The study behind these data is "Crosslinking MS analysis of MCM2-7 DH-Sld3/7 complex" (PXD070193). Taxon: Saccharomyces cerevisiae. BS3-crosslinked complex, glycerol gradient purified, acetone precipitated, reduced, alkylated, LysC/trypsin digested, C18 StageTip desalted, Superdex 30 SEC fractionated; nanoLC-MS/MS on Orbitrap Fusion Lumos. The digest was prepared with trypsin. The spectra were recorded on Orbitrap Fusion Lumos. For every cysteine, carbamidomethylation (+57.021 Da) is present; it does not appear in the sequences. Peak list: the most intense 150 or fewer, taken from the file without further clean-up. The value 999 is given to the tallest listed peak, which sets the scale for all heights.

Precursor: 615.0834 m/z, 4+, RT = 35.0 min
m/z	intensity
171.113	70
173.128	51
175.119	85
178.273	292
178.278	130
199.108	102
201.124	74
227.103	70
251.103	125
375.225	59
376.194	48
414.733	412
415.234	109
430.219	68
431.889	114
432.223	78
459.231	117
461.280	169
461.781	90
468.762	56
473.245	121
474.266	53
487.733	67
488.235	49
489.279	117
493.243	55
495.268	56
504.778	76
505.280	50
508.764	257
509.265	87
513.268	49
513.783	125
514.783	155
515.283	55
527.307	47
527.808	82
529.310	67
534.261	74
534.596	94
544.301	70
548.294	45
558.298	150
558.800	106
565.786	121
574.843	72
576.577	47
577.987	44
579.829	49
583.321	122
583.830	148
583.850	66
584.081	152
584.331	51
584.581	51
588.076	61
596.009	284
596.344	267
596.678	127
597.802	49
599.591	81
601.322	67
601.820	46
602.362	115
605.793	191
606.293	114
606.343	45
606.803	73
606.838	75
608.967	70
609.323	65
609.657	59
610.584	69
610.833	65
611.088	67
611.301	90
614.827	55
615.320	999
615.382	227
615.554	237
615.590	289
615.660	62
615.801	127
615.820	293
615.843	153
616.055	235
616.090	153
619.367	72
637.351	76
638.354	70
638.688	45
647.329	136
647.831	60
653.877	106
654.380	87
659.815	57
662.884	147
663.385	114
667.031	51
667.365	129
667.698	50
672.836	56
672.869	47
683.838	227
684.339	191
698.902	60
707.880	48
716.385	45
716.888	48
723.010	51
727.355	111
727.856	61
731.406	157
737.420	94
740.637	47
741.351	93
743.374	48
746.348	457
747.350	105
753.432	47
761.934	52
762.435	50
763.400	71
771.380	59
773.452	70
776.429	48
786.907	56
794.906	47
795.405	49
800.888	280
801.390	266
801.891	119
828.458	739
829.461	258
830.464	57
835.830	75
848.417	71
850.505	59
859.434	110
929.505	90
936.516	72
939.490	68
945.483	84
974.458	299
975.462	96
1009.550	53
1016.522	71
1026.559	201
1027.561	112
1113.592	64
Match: VDANLFSRK[Acetyl]SIASPTPELLNSR (moderate) / [Acetyl]-VDANLFSRKSIASPTPELLNSR (very weak)
These differ only in where the modification sits.
Fragment assignments, taking the likeliest candidate:
- y7+, 828.46
- y7++, 414.73
- y7+ isotope, 829.46
- y9+, 1026.56
- y6+, 731.41
- y9++, 513.78
- y4+, 489.28
- y5+, 602.36
- y9+ isotope, 1027.56
- y7++ isotope, 415.23
- y8+, 929.51
- y1+, 175.12
- y9-H2O++, 504.78
- b11++, 637.35
- prec-H2O++++, 610.58
- prec-NH3++++ isotope, 611.09
- prec-NH3++++, 610.83
- y10+, 1113.59
- y7+ 2nd isotope, 830.46
- y9-H2O++ isotope, 505.28
- b5+, 513.27
- y3+, 376.19
- b13++ isotope, 716.89
- b12++, 672.87
- y10-H2O++, 548.29
- b13++, 716.39